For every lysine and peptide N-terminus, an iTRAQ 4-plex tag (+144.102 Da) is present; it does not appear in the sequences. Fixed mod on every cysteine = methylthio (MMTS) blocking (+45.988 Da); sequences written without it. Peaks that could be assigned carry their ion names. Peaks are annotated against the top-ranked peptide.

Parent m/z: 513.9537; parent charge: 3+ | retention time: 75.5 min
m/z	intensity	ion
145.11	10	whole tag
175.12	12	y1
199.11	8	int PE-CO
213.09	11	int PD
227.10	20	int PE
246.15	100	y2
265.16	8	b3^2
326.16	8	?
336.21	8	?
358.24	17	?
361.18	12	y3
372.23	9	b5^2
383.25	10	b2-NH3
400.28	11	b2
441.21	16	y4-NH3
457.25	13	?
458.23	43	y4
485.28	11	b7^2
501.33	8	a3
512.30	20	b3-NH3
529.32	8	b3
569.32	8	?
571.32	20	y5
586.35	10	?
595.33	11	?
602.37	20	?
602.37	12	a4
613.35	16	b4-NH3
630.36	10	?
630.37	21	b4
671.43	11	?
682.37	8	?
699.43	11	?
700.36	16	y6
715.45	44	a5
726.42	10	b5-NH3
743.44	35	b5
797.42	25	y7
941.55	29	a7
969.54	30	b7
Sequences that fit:
1) VRETLPELPDAR, 99%
Molecular formula: C64[13C]3H114N19[15N]O21
Bond coverage: 10 of 11
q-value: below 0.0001
From protein: Aspartyl/glutamyl-tRNA(Asn/Gln) amidotransferase subunit B (gatB, A0A2W1KDT3)
Residues: 290-301
Stretches of unproven order: V1-R2

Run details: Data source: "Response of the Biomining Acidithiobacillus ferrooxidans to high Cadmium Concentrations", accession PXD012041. The biological source of the sample is Acidithiobacillus ferrooxidans ATCC 53993. Sample details: strain: ATCC 53993; material: cells; itraq mix: control (114), adapted to 100 mM CdSO4 (115), 60 min shock in 75 mM CdSO4 (116). For digestion, trypsin was used. What were the spectra measured on? TripleTOF 5600.